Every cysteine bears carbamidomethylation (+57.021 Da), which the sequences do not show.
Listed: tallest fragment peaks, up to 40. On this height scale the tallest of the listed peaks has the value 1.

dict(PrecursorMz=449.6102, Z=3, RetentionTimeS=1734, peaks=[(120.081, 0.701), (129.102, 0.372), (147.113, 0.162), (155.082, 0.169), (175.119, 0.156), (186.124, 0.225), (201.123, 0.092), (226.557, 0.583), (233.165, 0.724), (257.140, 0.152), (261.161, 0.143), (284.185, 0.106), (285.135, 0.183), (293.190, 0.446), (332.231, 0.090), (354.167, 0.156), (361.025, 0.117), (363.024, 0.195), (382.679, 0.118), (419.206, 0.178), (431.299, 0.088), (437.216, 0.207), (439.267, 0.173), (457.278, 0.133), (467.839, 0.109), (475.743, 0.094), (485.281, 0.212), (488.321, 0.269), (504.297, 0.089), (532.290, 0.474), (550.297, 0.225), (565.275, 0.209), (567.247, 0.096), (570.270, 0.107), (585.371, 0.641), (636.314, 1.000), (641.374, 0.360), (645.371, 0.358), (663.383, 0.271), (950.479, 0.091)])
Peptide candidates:
1. EVAHILVPGVGKK (99%)
Formula: C62H107N17O16
Monoisotopic mass: 1345.8082 Da
Precursor mass error: +0.4 ppm
Bond coverage: 8 of 12
Neutral mass: 1345.809 Da
Residues whose order the peaks leave open: E1-H4, G11-K12
Annotation: 129.102: y1-18, 147.113: y1, 201.123: a2, 293.190: y6^2+, 332.231: y3, 419.206: b4-18, 431.299: y4, 437.216: b4, 439.267: int. PGVGK, 488.321: y5, 532.290: b5-18, 550.297: b5, 585.371: y6, 645.371: b6-18, 663.383: b6

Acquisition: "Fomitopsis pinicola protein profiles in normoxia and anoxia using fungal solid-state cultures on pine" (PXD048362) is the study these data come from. The sample is from Fomitopsis pinicola. Proteolysis: trypsin. Spectra from Orbitrap Exploris 480.